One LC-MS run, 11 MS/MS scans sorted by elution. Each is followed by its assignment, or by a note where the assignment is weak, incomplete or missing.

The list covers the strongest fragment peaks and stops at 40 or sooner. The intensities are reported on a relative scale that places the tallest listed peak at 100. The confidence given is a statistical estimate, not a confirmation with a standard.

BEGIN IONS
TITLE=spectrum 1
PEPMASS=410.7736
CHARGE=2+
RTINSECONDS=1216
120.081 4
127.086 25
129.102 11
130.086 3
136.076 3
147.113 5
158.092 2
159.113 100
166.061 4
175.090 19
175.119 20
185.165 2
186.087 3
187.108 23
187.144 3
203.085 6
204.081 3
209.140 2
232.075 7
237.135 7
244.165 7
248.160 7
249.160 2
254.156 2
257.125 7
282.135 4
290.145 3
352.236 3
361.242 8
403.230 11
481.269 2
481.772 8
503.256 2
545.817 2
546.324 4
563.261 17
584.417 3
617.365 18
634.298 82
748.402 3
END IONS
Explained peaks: {"y1 +K": 147.11, "y2 +P": 244.17, "y5 +VKL": 584.42, "y6++ +H": 361.24, "b2 +VH": 237.14, "y1-H2O": 129.10, "y1-NH3": 130.09, "a2": 209.14}
What it could be: {"VHVKLPK": "40%"}

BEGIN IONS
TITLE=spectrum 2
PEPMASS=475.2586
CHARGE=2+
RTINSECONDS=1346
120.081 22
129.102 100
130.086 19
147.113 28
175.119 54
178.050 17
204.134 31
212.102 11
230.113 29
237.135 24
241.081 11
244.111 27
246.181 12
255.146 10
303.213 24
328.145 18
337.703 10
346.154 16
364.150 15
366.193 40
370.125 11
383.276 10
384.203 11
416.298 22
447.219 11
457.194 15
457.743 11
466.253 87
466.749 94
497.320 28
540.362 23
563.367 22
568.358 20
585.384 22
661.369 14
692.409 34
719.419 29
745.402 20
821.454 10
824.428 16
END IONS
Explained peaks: {"y1 +R": 175.12, "y2 +K": 303.21, "y3 +I": 416.30, "y4 +F": 563.37, "y5 +E": 692.41, "y6 +E": 821.45, "y5-H2O++": 337.70, "b2-NH3": 241.08, "b3-NH3": 370.13, "a2": 230.11, "precursor-H2O++": 466.25, "precursor-NH3++": 466.75, "imm(F)": 120.08}
What it could be: {"QEEFIKR": "99%"}

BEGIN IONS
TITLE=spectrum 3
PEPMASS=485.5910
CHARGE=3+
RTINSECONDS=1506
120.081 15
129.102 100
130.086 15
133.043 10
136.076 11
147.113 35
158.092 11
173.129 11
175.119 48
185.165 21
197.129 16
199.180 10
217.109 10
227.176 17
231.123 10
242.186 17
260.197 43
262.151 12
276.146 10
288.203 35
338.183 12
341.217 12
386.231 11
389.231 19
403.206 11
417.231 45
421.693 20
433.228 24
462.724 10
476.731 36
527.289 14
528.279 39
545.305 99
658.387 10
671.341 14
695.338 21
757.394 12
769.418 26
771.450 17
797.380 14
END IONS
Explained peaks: {"y1 +R": 175.12, "y2 +L": 288.20, "y4 +QE": 545.31, "y5 +I": 658.39, "y11++": 671.34, "b2 +LK": 242.19, "b7": 797.38, "y1-NH3": 158.09, "y4-H2O": 527.29, "y4-NH3": 528.28, "y6-NH3": 769.42, "y7-H2O++": 433.23}
What it could be: {"LKNSEN[Ammonia-loss]QIQELR": "25%", "LKN[Ammonia-loss]SENQIQELR": "25%", "LKNSENQ[Ammonia-loss]IQELR": "20%"}
Too few site-determining ions to place the modification firmly.

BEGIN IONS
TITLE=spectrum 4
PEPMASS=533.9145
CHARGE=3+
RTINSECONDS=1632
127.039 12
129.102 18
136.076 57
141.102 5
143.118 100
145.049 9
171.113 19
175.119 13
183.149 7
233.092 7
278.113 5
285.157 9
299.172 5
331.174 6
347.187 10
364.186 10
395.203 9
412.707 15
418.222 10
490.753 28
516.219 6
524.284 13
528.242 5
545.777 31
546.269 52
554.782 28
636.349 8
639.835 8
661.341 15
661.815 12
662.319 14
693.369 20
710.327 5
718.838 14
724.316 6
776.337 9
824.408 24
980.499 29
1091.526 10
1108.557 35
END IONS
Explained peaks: {"y1 +R": 175.12, "y4 +FTT": 524.28, "y5 +H": 661.34, "y5++": 331.17, "y10++": 661.82, "y11++ +N": 718.84, "b2 +YN": 278.11, "y11-NH3++": 710.33, "precursor-NH3+++": 528.24, "internal FNR": 418.22, "imm(Y)": 136.08, "y10++ M+1": 662.32}
What it could be: {"YNFNREN[Deamidated]HFTTR": "45%", "YNFN[Deamidated]RENHFTTR": "35%"}
Too few site-determining ions to place the modification firmly.

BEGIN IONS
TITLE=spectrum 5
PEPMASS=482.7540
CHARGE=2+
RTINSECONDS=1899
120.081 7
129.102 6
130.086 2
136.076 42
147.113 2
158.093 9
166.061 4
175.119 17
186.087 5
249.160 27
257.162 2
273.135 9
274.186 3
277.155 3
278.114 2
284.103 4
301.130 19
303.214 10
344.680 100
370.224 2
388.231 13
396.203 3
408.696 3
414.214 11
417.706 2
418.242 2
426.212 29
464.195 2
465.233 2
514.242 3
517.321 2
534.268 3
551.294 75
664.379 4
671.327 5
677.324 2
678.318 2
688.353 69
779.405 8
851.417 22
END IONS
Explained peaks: {"y1 +R": 175.12, "y2 +V": 274.19, "y3 +N": 388.23, "y4 +Y": 551.29, "y5 +H": 688.35, "y5++": 344.68, "y6 +Y": 851.42, "y6++": 426.21, "b2 +IY": 277.16, "b3 +H": 414.21, "y1-NH3": 158.09, "y2-NH3": 257.16, "y4-NH3": 534.27, "y5-NH3": 671.33, "b3-H2O": 396.20, "a2": 249.16, "internal YH-CO": 273.14, "internal YN": 278.11, "internal YH": 301.13, "internal YHY": 464.20, "internal HYNV": 514.24, "imm(Y)": 136.08}
What it could be: {"IYHYNVR": "99%"}

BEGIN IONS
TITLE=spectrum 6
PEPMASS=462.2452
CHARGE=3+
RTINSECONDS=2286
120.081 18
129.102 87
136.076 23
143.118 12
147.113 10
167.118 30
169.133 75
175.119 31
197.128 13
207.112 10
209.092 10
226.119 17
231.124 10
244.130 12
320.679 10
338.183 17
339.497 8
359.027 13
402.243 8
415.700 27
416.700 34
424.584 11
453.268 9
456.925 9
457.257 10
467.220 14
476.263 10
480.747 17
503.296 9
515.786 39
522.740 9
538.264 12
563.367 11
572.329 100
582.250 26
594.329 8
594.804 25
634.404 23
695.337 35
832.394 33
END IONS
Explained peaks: {"y1 +R": 175.12, "y2 +Y": 338.18, "y3 +E": 467.22, "y4 +D": 582.25, "y5 +I": 695.34, "y6 +H": 832.39, "y6++": 416.70, "y7++ +K": 480.75, "y8++ +D": 538.26, "y9++ +I": 594.80, "b2 +[Delta:H(2)C(2)]-AV": 197.13, "b7++": 402.24, "a2": 169.13, "internal DK": 244.13, "imm(Y)": 136.08}
What it could be: {"[Delta:H(2)C(2)]-AVIDKHIDEYR": "85%"}

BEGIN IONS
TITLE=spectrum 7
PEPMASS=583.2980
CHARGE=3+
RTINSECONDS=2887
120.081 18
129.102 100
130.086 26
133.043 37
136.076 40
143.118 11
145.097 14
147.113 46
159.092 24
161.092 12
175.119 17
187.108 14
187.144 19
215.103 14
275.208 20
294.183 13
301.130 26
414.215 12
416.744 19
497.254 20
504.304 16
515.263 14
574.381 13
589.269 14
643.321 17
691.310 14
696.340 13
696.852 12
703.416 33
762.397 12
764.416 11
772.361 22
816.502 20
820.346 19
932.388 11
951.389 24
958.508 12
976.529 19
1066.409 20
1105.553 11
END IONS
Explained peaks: no assignments
What it could be: unidentified

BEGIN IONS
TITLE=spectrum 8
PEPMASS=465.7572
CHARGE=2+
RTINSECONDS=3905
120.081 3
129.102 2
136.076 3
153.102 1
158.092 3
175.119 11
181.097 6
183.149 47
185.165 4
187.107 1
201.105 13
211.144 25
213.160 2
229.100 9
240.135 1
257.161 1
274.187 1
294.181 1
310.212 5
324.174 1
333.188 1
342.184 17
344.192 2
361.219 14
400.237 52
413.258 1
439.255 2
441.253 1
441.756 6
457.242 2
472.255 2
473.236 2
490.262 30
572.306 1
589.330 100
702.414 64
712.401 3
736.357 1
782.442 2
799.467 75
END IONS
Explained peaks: {"y1 +R": 175.12, "y2 +V": 274.19, "y3 +S": 361.22, "y4 +E": 490.26, "y5 +V": 589.33, "y6 +I": 702.41, "y7 +P": 799.47, "y7++": 400.24, "b2 +MP": 229.10, "b3 +I": 342.18, "b4 +V": 441.25, "y1-NH3": 158.09, "y2-NH3": 257.16, "y3-NH3": 344.19, "y4-H2O": 472.26, "y4-NH3": 473.24, "y5-NH3": 572.31, "y7-NH3": 782.44, "b3-H2O": 324.17, "a2": 201.11, "a4": 413.26, "precursor-NH3++": 457.24, "internal PI-CO": 183.15, "internal IV-CO": 185.17, "internal SV": 187.11, "internal PI": 211.14, "internal IV": 213.16, "internal PIV": 310.21, "internal PIVE": 439.26}
What it could be: {"MPIVESVR": "99%"}

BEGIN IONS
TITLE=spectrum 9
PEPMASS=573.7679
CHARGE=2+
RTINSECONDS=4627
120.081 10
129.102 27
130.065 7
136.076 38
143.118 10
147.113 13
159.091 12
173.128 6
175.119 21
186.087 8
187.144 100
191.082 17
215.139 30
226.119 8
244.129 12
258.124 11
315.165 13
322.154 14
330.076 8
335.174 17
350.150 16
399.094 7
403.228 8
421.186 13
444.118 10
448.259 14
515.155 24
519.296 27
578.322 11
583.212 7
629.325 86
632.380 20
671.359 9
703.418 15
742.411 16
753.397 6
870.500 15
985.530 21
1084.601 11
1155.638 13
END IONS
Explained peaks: {"y1 +K": 147.11, "y3 +GM": 335.17, "y4 +L": 448.26, "y5 +A": 519.30, "y6 +L": 632.38, "y7 +A": 703.42, "b3 +C[Pyro-carbamidomethyl]DA": 330.08, "b4 +N": 444.12, "b5 +A": 515.16, "y1-H2O": 129.10}
What it could be: {"C[Pyro-carbamidomethyl]DANALALGMK": "70%"}

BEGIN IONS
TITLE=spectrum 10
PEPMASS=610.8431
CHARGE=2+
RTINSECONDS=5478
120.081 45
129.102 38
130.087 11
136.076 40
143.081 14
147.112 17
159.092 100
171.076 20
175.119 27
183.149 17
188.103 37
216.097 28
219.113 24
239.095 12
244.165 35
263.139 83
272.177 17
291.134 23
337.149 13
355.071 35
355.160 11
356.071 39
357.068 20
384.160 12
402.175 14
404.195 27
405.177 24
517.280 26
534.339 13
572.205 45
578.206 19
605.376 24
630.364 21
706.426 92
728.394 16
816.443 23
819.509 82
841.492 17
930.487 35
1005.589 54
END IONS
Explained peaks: {"y1 +R": 175.12, "y4 +FVL": 534.34, "y5 +A": 605.38, "y6 +T": 706.43, "y7 +L": 819.51, "y8 +W": 1005.59, "b2 +NT": 216.10, "b3 +W": 402.18, "a2": 188.10, "internal AF": 219.11, "imm(F)": 120.08, "imm(W)": 159.09}
What it could be: {"NTWLTAFVLR": "99%"}

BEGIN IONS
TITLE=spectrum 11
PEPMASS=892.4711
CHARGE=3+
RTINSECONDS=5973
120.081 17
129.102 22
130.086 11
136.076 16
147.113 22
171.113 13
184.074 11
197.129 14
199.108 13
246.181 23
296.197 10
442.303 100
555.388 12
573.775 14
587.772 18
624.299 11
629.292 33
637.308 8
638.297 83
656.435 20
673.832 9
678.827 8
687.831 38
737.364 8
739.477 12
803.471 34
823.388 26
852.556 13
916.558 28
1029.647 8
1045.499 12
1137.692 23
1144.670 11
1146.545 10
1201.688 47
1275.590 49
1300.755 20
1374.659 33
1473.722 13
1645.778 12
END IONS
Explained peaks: {"y1 +K": 147.11, "y2 +V": 246.18, "y4 +PV": 442.30, "y5 +L": 555.39, "y6 +T": 656.44, "y7 +M[Oxidation]": 803.47, "y8 +L": 916.56, "y9 +L": 1029.65, "y10 +D": 1144.67, "y11 +G": 1201.69, "y12 +V": 1300.76, "b2 +TP": 199.11, "b9": 1045.50, "b10 +T": 1146.55, "b10++": 573.78, "b11 +E": 1275.59, "b11++": 638.30, "b12 +V": 1374.66, "b12++": 687.83, "b13 +V": 1473.72, "b13++": 737.36, "b15 +GD": 1645.78, "b15++": 823.39, "y1-H2O": 129.10, "y1-NH3": 130.09, "y7-CH4SO": 739.48, "y8-CH4SO": 852.56, "y11-CH4SO": 1137.69, "b11-H2O++": 629.29, "b12-H2O++": 678.83, "a2": 171.11, "internal PV": 197.13, "internal PVV": 296.20, "imm(F)": 120.08}
What it could be: {"TPEEIRDGFTEVVGDLLM[Oxidation]TLPVVK picked at isotope +1": "99%"}

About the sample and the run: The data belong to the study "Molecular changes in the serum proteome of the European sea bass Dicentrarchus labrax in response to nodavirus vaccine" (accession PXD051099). Taxon: Dicentrarchus labrax. The study characterises the serum proteome of European sea bass by shotgun proteomics and compares serum from fish vaccinated against red-spotted grouper nervous necrosis nodavirus (RGNNV) with serum from unvaccinated fish. Conditions of this sample: material: blood serum. Cleavage enzyme: trypsin. What were the spectra measured on? Orbitrap Exploris 480.